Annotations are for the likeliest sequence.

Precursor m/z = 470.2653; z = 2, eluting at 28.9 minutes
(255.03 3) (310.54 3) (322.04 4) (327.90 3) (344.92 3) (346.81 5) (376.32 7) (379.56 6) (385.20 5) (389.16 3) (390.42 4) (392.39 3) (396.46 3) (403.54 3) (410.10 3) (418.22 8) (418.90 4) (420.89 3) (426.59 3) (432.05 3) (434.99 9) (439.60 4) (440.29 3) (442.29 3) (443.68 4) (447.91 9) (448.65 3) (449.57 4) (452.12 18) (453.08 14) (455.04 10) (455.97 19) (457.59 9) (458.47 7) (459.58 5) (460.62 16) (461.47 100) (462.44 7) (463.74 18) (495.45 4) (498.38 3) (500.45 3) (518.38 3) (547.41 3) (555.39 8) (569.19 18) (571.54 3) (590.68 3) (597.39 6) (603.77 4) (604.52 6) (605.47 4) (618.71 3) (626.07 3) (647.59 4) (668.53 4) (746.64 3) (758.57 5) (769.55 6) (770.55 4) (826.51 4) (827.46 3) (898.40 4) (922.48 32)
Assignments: y4 455.97, parent-H2O^2 461.47, y5 555.39, y6 668.53, y7 769.55, y8 826.51, y8+i 827.46
Best hit: IGTLVGEDK[Label:13C(6)15N(2)]
Assignment confidence: 70%
Measured neutral mass: 938.516 Da

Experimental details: The sample was sourced from Mus musculus. Recorded for this sample: strain: MIN6; material: cell lysate; treatment: RNA pull-down; bait: Pax6os1 (heavy) mixed with Slc16a1 3' UTR control (light). Digestion was done with trypsin. Run on Orbitrap Fusion, fragmented with CID. Expect fragment mass errors of up to 0.5 m/z.